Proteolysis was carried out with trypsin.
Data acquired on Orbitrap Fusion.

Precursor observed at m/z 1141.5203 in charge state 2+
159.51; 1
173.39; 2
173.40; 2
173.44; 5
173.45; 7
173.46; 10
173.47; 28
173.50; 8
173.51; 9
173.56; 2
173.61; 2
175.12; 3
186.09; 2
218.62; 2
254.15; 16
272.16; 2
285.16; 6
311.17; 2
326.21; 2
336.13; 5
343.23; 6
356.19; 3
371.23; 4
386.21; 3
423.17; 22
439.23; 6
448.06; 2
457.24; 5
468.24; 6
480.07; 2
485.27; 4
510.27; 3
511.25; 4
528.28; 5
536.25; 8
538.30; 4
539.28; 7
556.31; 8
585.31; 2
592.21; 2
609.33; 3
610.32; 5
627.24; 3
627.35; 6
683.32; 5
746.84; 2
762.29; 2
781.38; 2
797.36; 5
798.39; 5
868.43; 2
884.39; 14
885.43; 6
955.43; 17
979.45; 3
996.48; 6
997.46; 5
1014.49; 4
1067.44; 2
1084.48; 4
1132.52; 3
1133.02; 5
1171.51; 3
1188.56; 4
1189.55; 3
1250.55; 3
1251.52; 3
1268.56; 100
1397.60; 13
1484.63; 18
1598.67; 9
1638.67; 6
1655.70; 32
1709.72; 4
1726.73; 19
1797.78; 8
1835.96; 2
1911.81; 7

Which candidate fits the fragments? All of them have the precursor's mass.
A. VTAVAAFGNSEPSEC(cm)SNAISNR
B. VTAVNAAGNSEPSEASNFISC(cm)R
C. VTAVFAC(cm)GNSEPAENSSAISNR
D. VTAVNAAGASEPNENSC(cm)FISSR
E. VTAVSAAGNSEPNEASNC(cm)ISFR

B, i.e. VTAVNAAGNSEPSEASNFISC(cm)R.

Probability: 99%
Explained peaks:
175.12	y1
186.09	NA internal
254.15	b3-H2O
272.16	b3
285.16	AVN internal
336.13	y2
343.23	a4
356.19	AVNA internal
371.23	b4
386.21	TAVN internal
423.17	y3
468.24	b5-NH3
485.27	b5
536.25	y4
538.30	b6-H2O
539.28	b6-NH3
556.31	b6
609.33	b7-H2O
610.32	b7-NH3
627.35	b7
683.32	y5
781.38	b9-NH3
797.36	y6
868.43	b10-NH3
884.39	y7
955.43	y8
996.48	b11-H2O
997.46	b11-NH3
1014.49	b11
1067.44	y9-NH3
1084.48	y9
1132.52	precursor-H2O 2+
1133.02	precursor-H2O 2+ iso1
1171.51	y10
1250.55	y11-H2O
1251.52	y11-NH3
1268.56	y11
1397.60	y12
1484.63	y13
1598.67	y14
1638.67	y15-NH3
1655.70	y15
1709.72	y16-NH3
1726.73	y16
1797.78	y17
1911.81	y18